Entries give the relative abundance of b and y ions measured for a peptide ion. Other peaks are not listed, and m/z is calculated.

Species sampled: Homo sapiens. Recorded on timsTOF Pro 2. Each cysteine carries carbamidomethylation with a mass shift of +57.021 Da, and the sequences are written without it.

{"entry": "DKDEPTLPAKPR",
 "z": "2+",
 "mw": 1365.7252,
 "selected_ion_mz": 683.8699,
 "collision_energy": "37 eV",
 "peak_list": [[359.156,0.39,"b3"],[488.199,0.66,"b4"],[568.357,1.00,"y5"],[681.441,0.47,"y6"],[782.488,0.30,"y7"],[799.383,0.54,"b7"],[879.541,0.63,"y8"],[1008.584,0.33,"y9"],[1123.611,0.40,"y10"]]}

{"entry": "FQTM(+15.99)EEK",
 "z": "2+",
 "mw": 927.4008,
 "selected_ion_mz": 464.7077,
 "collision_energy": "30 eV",
 "peak_list": [[276.134,1.00,"b2"],[405.198,0.27,"y3"],[552.233,0.81,"y4"],[653.260,0.90,"b5"],[653.281,0.94,"y5"],[781.340,0.89,"y6"]]}

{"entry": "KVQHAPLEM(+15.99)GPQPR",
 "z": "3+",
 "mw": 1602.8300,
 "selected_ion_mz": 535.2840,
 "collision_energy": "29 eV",
 "peak_list": [[387.735,1.00,"b7++"],[497.283,0.45,"y4"],[525.774,0.47,"b9++"],[554.305,0.35,"y5"],[661.378,0.57,"b6"],[701.340,0.36,"y6"],[738.375,0.10,"y13++"],[774.462,0.90,"b7"],[830.383,1.00,"y7"],[943.467,0.26,"y8"],[1040.519,0.54,"y9"]]}

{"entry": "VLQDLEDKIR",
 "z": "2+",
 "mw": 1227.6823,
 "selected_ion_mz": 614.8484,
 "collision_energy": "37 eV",
 "peak_list": [[341.218,0.09,"b3"],[416.298,1.00,"y3"],[456.245,0.80,"b4"],[531.325,0.17,"y4"],[660.367,0.64,"y5"],[773.452,0.43,"y6"],[813.399,0.32,"b7"],[888.479,0.74,"y7"],[1016.537,0.99,"y8"],[1129.621,0.61,"y9"]]}

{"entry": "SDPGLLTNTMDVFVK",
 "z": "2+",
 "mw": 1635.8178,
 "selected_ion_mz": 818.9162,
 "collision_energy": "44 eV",
 "peak_list": [[300.119,0.37,"b3"],[357.140,0.42,"b4"],[393.250,0.75,"y3"],[470.225,0.39,"b5"],[492.318,1.00,"y4"],[583.309,0.38,"b6"],[607.345,0.29,"y5"],[684.356,0.48,"b7"],[738.385,0.59,"y6"],[798.399,0.26,"b8"],[839.433,0.19,"y7"],[899.447,0.09,"b9"],[953.476,0.41,"y8"],[1054.524,0.29,"y9"],[1145.514,0.33,"b11"],[1167.608,1.00,"y10"],[1244.583,0.26,"b12"],[1280.692,0.30,"y11"],[1337.713,0.13,"y12"],[1434.766,0.34,"y13"]]}

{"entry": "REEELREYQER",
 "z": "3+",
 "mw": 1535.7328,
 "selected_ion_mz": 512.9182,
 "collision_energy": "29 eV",
 "peak_list": [[304.162,0.40,"y2"],[415.194,0.41,"b3"],[432.220,0.58,"y3"],[497.259,0.89,"y7++"],[544.236,0.71,"b4"],[595.283,0.79,"y4"],[626.302,0.63,"y9++"],[657.320,0.62,"b5"],[681.818,1.00,"b10++"],[690.823,0.95,"y10++"],[724.326,0.46,"y5"]]}

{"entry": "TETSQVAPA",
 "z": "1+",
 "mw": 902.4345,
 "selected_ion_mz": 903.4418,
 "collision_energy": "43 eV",
 "peak_list": [[485.272,0.68,"y5"],[547.236,0.41,"b5"],[646.304,0.73,"b6"],[673.352,1.00,"y7"],[717.341,0.39,"b7"],[814.394,0.64,"b8"]]}

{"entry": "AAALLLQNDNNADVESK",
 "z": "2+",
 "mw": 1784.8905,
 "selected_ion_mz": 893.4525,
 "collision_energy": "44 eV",
 "peak_list": [[327.203,0.29,"b4"],[363.187,1.00,"y3"],[440.287,0.89,"b5"],[553.371,0.55,"b6"],[577.283,0.56,"y5"],[648.320,0.47,"y6"],[681.429,0.71,"b7"],[762.363,0.18,"y7"],[795.472,0.50,"b8"],[876.406,0.08,"y8"],[910.499,0.55,"b9"],[991.433,0.35,"y9"],[1024.542,0.30,"b10"],[1105.476,0.67,"y10"],[1233.534,0.67,"y11"],[1346.618,0.49,"y12"],[1423.718,0.57,"b14"],[1459.702,0.69,"y13"]]}